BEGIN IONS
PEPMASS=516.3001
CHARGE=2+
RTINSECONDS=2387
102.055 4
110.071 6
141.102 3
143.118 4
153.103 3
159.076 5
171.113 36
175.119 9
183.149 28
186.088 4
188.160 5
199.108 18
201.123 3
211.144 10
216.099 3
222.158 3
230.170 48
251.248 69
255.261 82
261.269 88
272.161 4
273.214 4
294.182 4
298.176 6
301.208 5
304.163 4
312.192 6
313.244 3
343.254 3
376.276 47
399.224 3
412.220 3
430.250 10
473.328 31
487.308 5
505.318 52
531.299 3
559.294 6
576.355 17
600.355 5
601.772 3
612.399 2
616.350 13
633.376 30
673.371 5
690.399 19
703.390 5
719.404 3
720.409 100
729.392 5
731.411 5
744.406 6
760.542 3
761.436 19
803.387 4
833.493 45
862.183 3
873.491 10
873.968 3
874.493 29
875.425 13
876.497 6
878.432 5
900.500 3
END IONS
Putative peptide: TPLSQEK(tmt) (confidence 0.98)
PTMs: a TMT 6/10/11-plex tag on K7
Elemental formula: C42[13C]4H79N10[15N]O15
Precursor error: -0.5 ppm
Matched intensity: 43%
Measured neutral mass: 1030.586 Da
Annotated peaks: 102.055 -> Imm-E | 171.113 -> a2 | 199.108 -> b2 | 230.170 -> cleaved tag | 294.182 -> b3-H2O | 298.176 -> internal PLS | 312.192 -> b3 | 376.276 -> y1 | 399.224 -> b4 | 487.308 -> y2-H2O | 505.318 -> y2 | 616.350 -> y3-NH3 | 633.376 -> y3 | 703.390 -> y4-NH3 | 720.409 -> y4 | 833.493 -> y5

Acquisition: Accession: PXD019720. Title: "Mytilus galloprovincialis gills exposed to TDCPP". The sample originates from Mytilus galloprovincialis. Digestion protease: trypsin. MS instrument: LTQ Orbitrap Elite.